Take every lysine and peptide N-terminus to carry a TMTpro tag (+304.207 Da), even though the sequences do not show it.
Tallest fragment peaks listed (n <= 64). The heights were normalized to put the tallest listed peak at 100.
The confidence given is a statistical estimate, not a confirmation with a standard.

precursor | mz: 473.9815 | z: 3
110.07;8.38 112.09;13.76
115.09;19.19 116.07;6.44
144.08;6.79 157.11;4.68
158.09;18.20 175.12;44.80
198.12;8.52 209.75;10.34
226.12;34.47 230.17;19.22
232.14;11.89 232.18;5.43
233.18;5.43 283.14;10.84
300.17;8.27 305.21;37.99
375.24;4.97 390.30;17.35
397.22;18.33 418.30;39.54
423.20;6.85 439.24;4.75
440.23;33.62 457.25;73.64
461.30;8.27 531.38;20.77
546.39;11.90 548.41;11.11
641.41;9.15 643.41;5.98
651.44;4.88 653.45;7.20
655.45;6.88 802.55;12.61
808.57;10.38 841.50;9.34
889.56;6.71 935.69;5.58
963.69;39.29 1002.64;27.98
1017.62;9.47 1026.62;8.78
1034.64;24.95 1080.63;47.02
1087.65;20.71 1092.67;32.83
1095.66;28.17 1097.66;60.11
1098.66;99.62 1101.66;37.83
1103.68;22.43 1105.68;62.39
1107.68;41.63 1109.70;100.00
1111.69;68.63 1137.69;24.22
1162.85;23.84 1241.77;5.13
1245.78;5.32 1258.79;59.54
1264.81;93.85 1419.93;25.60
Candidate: ILKPQGR
Estimated probability: 90%
Other candidates: LIKPQGR (prob. 5%)
Leucine and isoleucine cannot be told apart here.
Mods: only the fixed ones
Share of listed intensity explained: 28%
Order not shown by the fragments: P4-Q5
Ion assignments for the leading candidate:
110.07;8.38(none) 112.09;13.76(immonium R-NH3)
115.09;19.19(none) 116.07;6.44(none)
144.08;6.79(none) 157.11;4.68(y1-H2O)
158.09;18.20(y1-NH3) 175.12;44.80(y1)
198.12;8.52(none) 209.75;10.34(none)
226.12;34.47(none) 230.17;19.22(none)
232.14;11.89(y2) 232.18;5.43(none)
233.18;5.43(none) 283.14;10.84(int. PQG)
300.17;8.27(none) 305.21;37.99(tag ion)
375.24;4.97(none) 390.30;17.35(a1)
397.22;18.33(none) 418.30;39.54(b1)
423.20;6.85(none) 439.24;4.75(y4-H2O)
440.23;33.62(y4-NH3) 457.25;73.64(y4)
461.30;8.27(none) 531.38;20.77(b2)
546.39;11.90(none) 548.41;11.11(none)
641.41;9.15(none) 643.41;5.98(none)
651.44;4.88(none) 653.45;7.20(none)
655.45;6.88(none) 802.55;12.61(none)
808.57;10.38(none) 841.50;9.34(none)
889.56;6.71(y5) 935.69;5.58(a3)
963.69;39.29(b3) 1002.64;27.98(y6)
1017.62;9.47(none) 1026.62;8.78(none)
1034.64;24.95(none) 1080.63;47.02(none)
1087.65;20.71(none) 1092.67;32.83(none)
1095.66;28.17(none) 1097.66;60.11(none)
1098.66;99.62(none) 1101.66;37.83(none)
1103.68;22.43(none) 1105.68;62.39(none)
1107.68;41.63(none) 1109.70;100.00(none)
1111.69;68.63(none) 1137.69;24.22(none)
1162.85;23.84(none) 1241.77;5.13(none)
1245.78;5.32(none) 1258.79;59.54(none)
1264.81;93.85(none) 1419.93;25.60(parent)

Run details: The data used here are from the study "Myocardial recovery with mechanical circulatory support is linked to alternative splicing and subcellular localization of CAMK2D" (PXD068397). The biological material was derived from Homo sapiens. Peptides were produced with trypsin as the protease. Instrument | Q Exactive HF-X. Peaks come from MaxQuant's processed lists, in which most multiply charged fragments are given as 1+.